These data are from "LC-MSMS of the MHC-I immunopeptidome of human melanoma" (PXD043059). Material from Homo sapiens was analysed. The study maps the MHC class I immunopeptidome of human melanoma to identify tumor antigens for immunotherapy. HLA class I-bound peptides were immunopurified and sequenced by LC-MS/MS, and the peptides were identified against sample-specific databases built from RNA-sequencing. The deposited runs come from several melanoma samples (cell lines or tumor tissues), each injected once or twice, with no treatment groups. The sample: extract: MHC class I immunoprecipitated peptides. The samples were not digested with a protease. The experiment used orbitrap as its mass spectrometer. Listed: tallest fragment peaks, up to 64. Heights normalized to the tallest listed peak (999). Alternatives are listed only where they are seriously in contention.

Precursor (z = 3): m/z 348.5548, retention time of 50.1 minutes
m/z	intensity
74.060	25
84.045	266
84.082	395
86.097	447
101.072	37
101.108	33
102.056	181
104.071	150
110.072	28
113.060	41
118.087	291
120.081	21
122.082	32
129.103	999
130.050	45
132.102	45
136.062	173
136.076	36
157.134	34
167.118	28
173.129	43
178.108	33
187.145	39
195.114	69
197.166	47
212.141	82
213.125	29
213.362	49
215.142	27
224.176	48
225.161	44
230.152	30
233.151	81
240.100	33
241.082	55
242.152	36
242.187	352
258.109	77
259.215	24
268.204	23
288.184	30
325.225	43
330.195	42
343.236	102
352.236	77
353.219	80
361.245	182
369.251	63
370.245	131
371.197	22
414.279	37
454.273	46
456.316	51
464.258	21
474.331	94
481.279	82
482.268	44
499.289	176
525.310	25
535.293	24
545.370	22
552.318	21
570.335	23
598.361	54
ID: KLQEALKTI
Match probability: 0.99
Calculated mass: 1042.6386 Da
Error: +3.8 ppm
Backbone bonds with an ion: 7 of 8
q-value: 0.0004
Observed mass: 1042.643 Da
Assignments:
74.060	25	immonium T
84.045	266	immonium E-H2O
84.082	395	immonium K-NH3
86.097	447	immonium L/I
101.072	37	immonium Q
101.108	33	a1
102.056	181	immonium E
104.071	150	none
110.072	28	none
113.060	41	none
118.087	291	none
120.081	21	none
122.082	32	none
129.103	999	none
130.050	45	none
132.102	45	y1
136.062	173	none
136.076	36	none
157.134	34	none
167.118	28	none
173.129	43	none
178.108	33	none
187.145	39	none
195.114	69	none
197.166	47	none
212.141	82	none
213.125	29	none
213.362	49	none
215.142	27	y2-H2O
224.176	48	b2-H2O
225.161	44	b2-NH3
230.152	30	none
233.151	81	y2
240.100	33	none
241.082	55	none
242.152	36	none
242.187	352	b2
258.109	77	none
259.215	24	none
268.204	23	none
288.184	30	none
325.225	43	none
330.195	42	none
343.236	102	y3-H2O
352.236	77	b3-H2O
353.219	80	b3-NH3
361.245	182	y3
369.251	63	none
370.245	131	b3
371.197	22	int. LQE
414.279	37	none
454.273	46	none
456.316	51	y4-H2O
464.258	21	none
474.331	94	y4
481.279	82	b4-H2O
482.268	44	b4-NH3
499.289	176	b4
525.310	25	none
535.293	24	none
545.370	22	y5
552.318	21	b5-H2O
570.335	23	b5
598.361	54	none